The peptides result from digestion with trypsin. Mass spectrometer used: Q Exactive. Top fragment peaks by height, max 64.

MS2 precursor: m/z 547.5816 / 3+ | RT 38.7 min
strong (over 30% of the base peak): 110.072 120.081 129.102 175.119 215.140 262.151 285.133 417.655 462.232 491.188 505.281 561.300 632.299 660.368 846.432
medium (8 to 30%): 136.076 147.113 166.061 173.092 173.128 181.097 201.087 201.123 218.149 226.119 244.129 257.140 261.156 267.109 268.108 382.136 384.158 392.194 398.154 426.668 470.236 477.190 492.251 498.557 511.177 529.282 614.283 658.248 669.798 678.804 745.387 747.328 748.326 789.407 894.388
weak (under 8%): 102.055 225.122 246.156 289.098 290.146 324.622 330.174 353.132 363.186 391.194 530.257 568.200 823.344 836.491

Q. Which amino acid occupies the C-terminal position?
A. R = arginine.

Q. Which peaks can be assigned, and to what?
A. y1 175.12 | y2 262.15 | y3 391.19 | y4 462.23 | y5 561.30 | y6 660.37 | y7 789.41 | y8 846.43 | y9^2 492.25 | y11^2 614.28 | y12^2 678.80 | y13^2 747.33 | y13^3 498.56 | b2 285.13 | b5 658.25 | b6^2 398.15 | b7^2 426.67 | b8^2 491.19 | y12-H2O^2 669.80 | a2 257.14 | internal-AE-CO 173.09 | internal-AE 201.09 | internal-HE 267.11 | internal-HED 382.14 | internal-HEDE 511.18 | immonium E 102.06 | immonium H 110.07 | immonium F 120.08

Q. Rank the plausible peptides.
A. FHEDEHGEVVAESR
Conf.: 0.99